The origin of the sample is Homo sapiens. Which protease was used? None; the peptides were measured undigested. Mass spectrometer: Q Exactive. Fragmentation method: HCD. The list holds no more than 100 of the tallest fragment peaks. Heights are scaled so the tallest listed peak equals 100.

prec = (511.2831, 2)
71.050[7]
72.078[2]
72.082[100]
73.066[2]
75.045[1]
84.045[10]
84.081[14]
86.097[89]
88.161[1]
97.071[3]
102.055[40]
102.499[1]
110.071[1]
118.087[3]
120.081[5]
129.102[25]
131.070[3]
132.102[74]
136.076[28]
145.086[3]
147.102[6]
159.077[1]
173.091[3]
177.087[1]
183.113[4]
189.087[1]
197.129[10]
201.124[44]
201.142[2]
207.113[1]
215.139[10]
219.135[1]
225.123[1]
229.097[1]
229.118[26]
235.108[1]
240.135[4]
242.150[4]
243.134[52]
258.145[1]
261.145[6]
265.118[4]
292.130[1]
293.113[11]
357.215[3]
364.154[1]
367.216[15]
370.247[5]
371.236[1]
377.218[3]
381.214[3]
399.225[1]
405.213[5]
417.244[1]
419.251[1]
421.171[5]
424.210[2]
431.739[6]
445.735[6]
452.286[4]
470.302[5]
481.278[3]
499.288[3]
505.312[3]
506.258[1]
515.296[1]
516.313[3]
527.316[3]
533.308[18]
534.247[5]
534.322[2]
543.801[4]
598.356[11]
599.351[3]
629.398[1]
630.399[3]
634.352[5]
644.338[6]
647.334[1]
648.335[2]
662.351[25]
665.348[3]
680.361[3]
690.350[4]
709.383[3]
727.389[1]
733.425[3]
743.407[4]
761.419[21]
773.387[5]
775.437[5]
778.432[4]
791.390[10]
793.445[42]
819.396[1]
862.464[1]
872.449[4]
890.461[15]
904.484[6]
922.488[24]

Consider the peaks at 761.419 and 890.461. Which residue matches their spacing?
Measured gap 129.042 versus residue mass 129.043: a match to glutamate (E).

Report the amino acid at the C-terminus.
L/I, that is, leucine or isoleucine.

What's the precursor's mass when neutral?
That works out to 1020.552 Da: (m/z − 1.00728) × 2.

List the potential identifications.
VEKLGAYEL
Certainty: 0.99

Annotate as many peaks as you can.
132.102 y1, 261.145 y2, 424.210 y3, 665.348 y6, 793.445 y7, 922.488 y8, 229.118 b2, 357.215 b3, 470.302 b4, 527.316 b5, 598.356 b6, 761.419 b7, 381.214 b7++, 890.461 b8, 445.735 b8++, 243.134 y2-H2O, 647.334 y6-H2O, 775.437 y7-H2O, 904.484 y8-H2O, 452.286 b4-H2O, 743.407 b7-H2O, 872.449 b8-H2O, 201.124 a2, 733.425 a7, 862.464 a8, 207.113 AY-CO internal, 235.108 AY internal, 240.135 EK-H2O internal, 242.150 LGA internal, 258.145 EK internal, 265.118 YE-CO internal, 292.130 GAY internal, 293.113 YE internal, 370.247 KLGA internal, 405.213 LGAY internal, 421.171 GAYE internal, 72.082 immonium V, 84.045 immonium E-H2O, 84.081 immonium K-NH3, 86.097 immonium L/I, 102.055 immonium E, 136.076 immonium Y

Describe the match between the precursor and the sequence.
By calculation the m/z is 511.2819, which means an error of +2.4 ppm.